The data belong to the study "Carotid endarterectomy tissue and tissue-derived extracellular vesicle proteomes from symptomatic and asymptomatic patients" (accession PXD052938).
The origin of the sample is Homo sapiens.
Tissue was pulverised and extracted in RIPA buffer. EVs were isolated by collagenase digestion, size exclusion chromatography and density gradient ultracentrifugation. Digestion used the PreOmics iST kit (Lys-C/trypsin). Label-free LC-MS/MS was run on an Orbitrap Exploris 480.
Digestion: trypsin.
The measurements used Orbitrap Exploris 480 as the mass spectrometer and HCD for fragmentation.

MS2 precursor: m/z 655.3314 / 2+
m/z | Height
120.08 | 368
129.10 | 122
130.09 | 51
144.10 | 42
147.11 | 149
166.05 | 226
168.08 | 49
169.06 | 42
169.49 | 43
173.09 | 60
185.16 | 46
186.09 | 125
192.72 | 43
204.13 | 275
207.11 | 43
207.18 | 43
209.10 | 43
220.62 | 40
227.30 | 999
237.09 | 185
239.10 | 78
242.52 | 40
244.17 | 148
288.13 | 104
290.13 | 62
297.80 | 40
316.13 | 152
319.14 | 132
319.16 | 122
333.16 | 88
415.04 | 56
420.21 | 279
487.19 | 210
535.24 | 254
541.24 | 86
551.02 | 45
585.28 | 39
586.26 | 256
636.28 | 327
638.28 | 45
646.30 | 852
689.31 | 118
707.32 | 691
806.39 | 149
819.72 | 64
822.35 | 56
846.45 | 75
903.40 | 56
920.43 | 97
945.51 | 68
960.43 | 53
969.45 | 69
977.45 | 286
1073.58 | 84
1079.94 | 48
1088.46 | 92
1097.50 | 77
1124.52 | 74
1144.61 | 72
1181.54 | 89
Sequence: LVQYRGEVQAM(+15.99)
Probability correct: 90%
Modified residues: oxidation on M11
Elemental formula: C56H92N16O18S
Precursor mass error: -1.0 ppm
Explained intensity: 13%
Cleavages seen: 7 of 10
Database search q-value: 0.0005
Protein's organism: Homo sapiens
Neutral mass: 1308.648 Da
Termini: one end was not made by the enzyme
Residues the ladder does not order: L1-V2, R5-E7
Identified fragments: {"y1": 166.05, "y2-CH4SO": 173.09, "a2": 185.16, "y2": 237.09, "y7": 806.39, "b7": 846.45, "b8": 945.51, "y8": 969.45, "b9": 1073.58, "y9": 1097.50, "b10": 1144.61}